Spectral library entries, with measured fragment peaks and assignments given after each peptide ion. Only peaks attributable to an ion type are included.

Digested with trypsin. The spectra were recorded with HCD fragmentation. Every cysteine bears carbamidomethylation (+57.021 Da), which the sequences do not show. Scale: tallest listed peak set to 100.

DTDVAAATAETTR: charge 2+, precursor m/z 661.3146
<pre>
143.081; 1% <int AA>
158.092; 1% <y(1)-NH3>
171.112; 1% <int VA>
175.119; 5% <y(1)>
187.107; 11% <int DV-CO>
189.086; 7% <a(2)>
199.071; 23% <b(2)-H2O>
215.102; 5% <int DV>
217.082; 14% <b(2)>
242.149; 1% <int VAA>
276.167; 2% <y(2)>
286.140; 3% <int DVA>
302.132; 2% <int TAE>
314.098; 39% <b(3)-H2O>
332.108; 64% <b(3)>
357.177; 2% <int DVAA>
359.200; 1% <y(3)-H2O>
377.213; 7% <y(3)>
431.176; 12% <b(4)>
437.718; 2% <y(9)-NH3 2+>
484.203; 2% <b(5)-H2O>
502.214; 8% <b(5)>
506.256; 7% <y(4)>
555.239; 2% <b(6)-H2O>
573.256; 5% <b(6)>
577.294; 14% <y(5)>
678.341; 30% <y(6)>
749.376; 48% <y(7)>
802.410; 5% <y(8)-H2O>
820.413; 69% <y(8)>
873.445; 6% <y(9)-H2O>
891.451; 100% <y(9)>
1105.549; 7% <y(11)>
1106.553; 8% <y(11) iso1>
</pre>
Assignment confidence: 0.99

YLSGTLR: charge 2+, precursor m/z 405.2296
<pre>
158.092; 3% <y(1)-NH3>
173.129; 6% <int LS-CO>
175.119; 10% <y(1)>
201.123; 6% <int LS>
215.138; 2% <int TL>
228.097; 2% <int SGT-H2O>
246.107; 5% <int SGT>
249.160; 42% <a(2)>
271.176; 4% <y(2)-NH3>
277.154; 5% <b(2)>
288.203; 2% <y(2)>
446.271; 9% <y(4)>
515.293; 4% <y(5)-H2O>
516.278; 4% <y(5)-NH3>
533.304; 100% <y(5)>
628.378; 4% <y(6)-H2O>
646.388; 22% <y(6)>
</pre>
Assignment confidence: 0.98

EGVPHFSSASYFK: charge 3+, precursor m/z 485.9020
<pre>
147.112; 35% <y(1)>
159.076; 5% <a(2)>
169.060; 21% <b(2)-H2O>
187.071; 8% <b(2)>
207.124; 20% <int PH-CO>
223.107; 20% <int SY-CO>
235.119; 100% <int PH>
251.102; 12% <int SY>
257.140; 13% <int HF-CO>
268.130; 5% <b(3)-H2O>
276.171; 10% <y(2)-H2O>
285.134; 17% <int HF>
294.180; 67% <y(2)>
304.128; 5% <int FSS-H2O>
322.138; 3% <int FSS>
382.188; 8% <int PHF>
457.242; 26% <y(3)>
469.220; 5% <int PHFS>
502.241; 28% <b(5)-H2O>
537.256; 43% <y(9) 2+>
544.276; 59% <y(4)>
556.252; 3% <int PHFSS>
585.779; 19% <y(10) 2+>
586.281; 23% <y(10) 2+ iso1>
615.313; 24% <y(5)>
649.311; 16% <b(6)-H2O>
702.339; 19% <y(6)>
736.333; 18% <b(7)-H2O>
771.365; 8% <y(7)-H2O>
789.377; 32% <y(7)>
823.373; 11% <b(8)-H2O>
918.440; 9% <y(8)-H2O>
936.444; 53% <y(8)>
1073.504; 4% <y(9)>
1074.507; 4% <y(9) iso1>
</pre>
Assignment confidence: 0.99

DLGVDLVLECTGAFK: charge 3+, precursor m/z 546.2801
<pre>
147.113; 10% <y(1)>
157.097; 7% <int GV>
183.113; 3% <y(3) 2+>
185.165; 5% <int LV-CO>
201.123; 100% <a(2)>
213.160; 2% <int LV>
215.139; 8% <int LE-CO>
229.118; 34% <b(2)>
243.134; 9% <int LE>
272.124; 32% <int GVD>
286.140; 16% <b(3)>
294.181; 19% <y(2)>
301.097; 2% <int CTG-H2O>
319.107; 5% <int CTG>
328.187; 3% <int VDL>
357.214; 10% <a(4)>
365.220; 9% <y(3)>
367.196; 2% <b(4)-H2O>
385.207; 24% <b(4)>
390.146; 8% <int CTGA>
422.241; 21% <y(4)>
441.271; 2% <int DLVL>
482.224; 6% <b(5)-H2O>
500.237; 16% <b(5)>
523.289; 24% <y(5)>
585.326; 6% <a(6)>
595.312; 5% <b(6)-H2O>
613.319; 20% <b(6)>
683.317; 45% <y(6)>
712.390; 8% <b(7)>
794.347; 12% <y(7)-H2O>
812.360; 50% <y(7)>
925.444; 56% <y(8)>
1024.508; 10% <y(9)>
1025.516; 10% <y(9) iso1>
</pre>
Assignment confidence: 0.99

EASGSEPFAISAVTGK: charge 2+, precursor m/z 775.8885
<pre>
145.061; 4% <int SG>
147.113; 5% <y(1)>
159.076; 2% <int AS>
173.092; 13% <a(2)>
183.077; 3% <b(2)-H2O>
199.071; 10% <int SE-H2O>
201.087; 12% <b(2)>
201.122; 3% <int IS>
204.134; 6% <y(2)>
217.081; 2% <int SE>
217.133; 11% <int PF-CO>
245.127; 6% <int PF>
258.145; 3% <int SAV>
270.108; 12% <b(3)-H2O>
305.182; 19% <y(3)>
316.166; 11% <int PFA>
327.129; 4% <b(4)-H2O>
371.157; 3% <int GSEP>
404.254; 10% <y(4)>
414.161; 11% <b(5)-H2O>
429.252; 10% <int PFAI>
475.287; 4% <y(5)>
495.788; 17% <y(10) 2+>
543.206; 5% <b(6)-H2O>
562.319; 37% <y(6)>
675.407; 15% <y(7)>
746.439; 17% <y(8)>
893.511; 5% <y(9)>
990.561; 100% <y(10)>
1119.604; 5% <y(11)>
1350.693; 4% <y(14)>
</pre>
Assignment confidence: 0.99

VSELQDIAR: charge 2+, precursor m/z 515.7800
<pre>
159.113; 28% <a(2)>
169.097; 17% <b(2)-H2O>
175.119; 19% <y(1)>
187.108; 20% <b(2)>
189.087; 9% <int SE-CO>
199.070; 5% <int SE-H2O>
215.139; 5% <int EL-CO>
217.082; 15% <int SE>
225.123; 3% <int EL-H2O>
242.149; 4% <int LQ>
243.134; 3% <int EL>
244.093; 9% <int QD>
246.156; 12% <y(2)>
292.658; 2% <y(5)-H2O 2+>
298.139; 35% <b(3)-H2O>
316.151; 9% <b(3)>
330.165; 8% <int SEL>
359.239; 34% <y(3)>
474.267; 37% <y(4)>
585.301; 17% <y(5)-NH3>
602.324; 68% <y(5)>
698.384; 3% <y(6)-NH3>
715.409; 100% <y(6)>
826.443; 10% <y(7)-H2O>
844.453; 54% <y(7)>
913.479; 15% <y(8)-H2O>
931.483; 93% <y(8)>
</pre>
Assignment confidence: 0.99